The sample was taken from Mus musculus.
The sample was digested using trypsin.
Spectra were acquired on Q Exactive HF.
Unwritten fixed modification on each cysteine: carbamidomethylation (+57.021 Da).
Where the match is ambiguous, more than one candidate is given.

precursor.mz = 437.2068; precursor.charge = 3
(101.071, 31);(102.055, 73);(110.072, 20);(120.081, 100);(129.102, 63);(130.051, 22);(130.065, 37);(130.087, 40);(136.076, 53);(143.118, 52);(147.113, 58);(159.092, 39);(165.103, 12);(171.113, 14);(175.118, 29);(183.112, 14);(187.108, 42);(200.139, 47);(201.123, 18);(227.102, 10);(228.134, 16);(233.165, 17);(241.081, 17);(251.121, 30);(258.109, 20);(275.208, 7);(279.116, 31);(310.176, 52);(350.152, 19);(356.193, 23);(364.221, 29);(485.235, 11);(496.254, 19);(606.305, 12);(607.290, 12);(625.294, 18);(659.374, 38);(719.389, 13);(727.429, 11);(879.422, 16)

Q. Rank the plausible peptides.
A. NLQEAEEWYK
Confidence in the match: almost certain

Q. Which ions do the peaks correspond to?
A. 101.071 [imm Q], 102.055 [imm E], 129.102 [y1-H2O], 130.087 [y1-NH3], 136.076 [imm Y], 147.113 [y1], 159.092 [imm W], 200.139 [a2], 228.134 [b2], 310.176 [y2], 356.193 [b3], 485.235 [b4], 496.254 [y3], 607.290 [y4-H2O], 625.294 [y4]

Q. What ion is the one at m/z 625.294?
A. That peak, m/z 625.294, is y4: the last 4 residues (EWYK), charge 1+.

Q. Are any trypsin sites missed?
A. Count: 0.

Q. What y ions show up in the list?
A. y1, y2, y3 and y4.